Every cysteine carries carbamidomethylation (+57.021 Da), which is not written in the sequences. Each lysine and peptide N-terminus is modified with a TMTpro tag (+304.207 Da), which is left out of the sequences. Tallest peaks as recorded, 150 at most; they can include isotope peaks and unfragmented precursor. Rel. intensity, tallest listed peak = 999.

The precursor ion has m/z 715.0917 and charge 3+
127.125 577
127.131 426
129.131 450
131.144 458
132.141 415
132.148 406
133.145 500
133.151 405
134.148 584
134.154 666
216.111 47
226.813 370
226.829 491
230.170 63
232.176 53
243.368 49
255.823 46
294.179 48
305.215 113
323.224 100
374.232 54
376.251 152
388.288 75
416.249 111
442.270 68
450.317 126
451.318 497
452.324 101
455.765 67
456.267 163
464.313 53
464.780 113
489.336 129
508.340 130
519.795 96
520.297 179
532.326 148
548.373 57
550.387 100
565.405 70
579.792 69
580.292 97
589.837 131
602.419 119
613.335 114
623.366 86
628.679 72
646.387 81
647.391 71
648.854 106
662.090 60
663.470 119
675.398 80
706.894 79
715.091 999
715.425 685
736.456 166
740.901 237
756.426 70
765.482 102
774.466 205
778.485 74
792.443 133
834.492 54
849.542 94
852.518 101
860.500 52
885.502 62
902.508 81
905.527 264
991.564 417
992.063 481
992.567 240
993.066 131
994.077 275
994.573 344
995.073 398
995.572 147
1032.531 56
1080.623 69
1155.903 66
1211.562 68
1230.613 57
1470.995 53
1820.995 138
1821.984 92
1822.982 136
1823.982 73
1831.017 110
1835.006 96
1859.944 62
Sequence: ALLYSIN(deam)REDLVK [near certain, 99%]
PTMs: deamidation on N7 | Molecular formula: C85[13C]14H165N19[15N]4O28 | Calculated mass: 2142.2546 Da | Precursor error: -0.6 ppm | Share of listed intensity explained: 52% | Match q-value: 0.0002 | From protein: ABC transporter, substrate binding protein (appA, Q6ML31) | Location: 323-335 | Protein's organism: Bdellovibrio bacteriovorus | Observed mass: 2142.253 Da
Explained peaks: {"451.318": "y1", "550.387": "y2", "663.470": "y3", "532.326": "y6²⁺", "589.837": "y7²⁺", "646.387": "y8²⁺", "376.251": "b1", "489.336": "b2", "602.419": "b3", "765.482": "b4", "852.518": "b5", "1080.623": "b7", "740.901": "b10²⁺", "715.091": "precursor³⁺", "305.215": "tag ion", "127.125": "reporter", "127.131": "reporter", "129.131": "reporter", "131.144": "reporter", "132.141": "reporter", "132.148": "reporter", "133.145": "reporter", "133.151": "reporter", "134.148": "reporter", "134.154": "reporter", "452.324": "y1 M+1", "715.425": "precursor³⁺ M+1"}

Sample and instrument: For digestion, trypsin was used. The experiment used Orbitrap Fusion Lumos as its mass spectrometer.